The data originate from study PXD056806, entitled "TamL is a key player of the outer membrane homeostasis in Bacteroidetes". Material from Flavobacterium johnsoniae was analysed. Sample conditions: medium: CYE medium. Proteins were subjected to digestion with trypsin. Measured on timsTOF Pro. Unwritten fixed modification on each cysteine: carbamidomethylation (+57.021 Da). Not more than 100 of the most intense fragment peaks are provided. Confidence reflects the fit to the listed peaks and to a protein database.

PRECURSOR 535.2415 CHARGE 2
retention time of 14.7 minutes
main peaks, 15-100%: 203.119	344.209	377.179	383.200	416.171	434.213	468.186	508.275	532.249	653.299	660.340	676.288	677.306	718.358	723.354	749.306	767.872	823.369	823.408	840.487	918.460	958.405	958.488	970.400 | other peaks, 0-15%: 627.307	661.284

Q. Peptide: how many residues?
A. It has 9 residues.

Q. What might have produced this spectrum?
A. VM[Oxidation]FQGNDSR 99%

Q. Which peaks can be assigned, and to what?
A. {"377.179": "y3", "676.288": "y6", "823.369": "y7", "970.400": "y8"}

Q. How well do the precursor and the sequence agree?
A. A theoretical m/z of 535.2402 puts the error at +2.4 ppm.

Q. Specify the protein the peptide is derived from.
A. Glucosamine-6-phosphate deaminase (nagB, A0A1M5IBR7), residues 626 to 634.

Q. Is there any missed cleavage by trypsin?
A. Count: 0.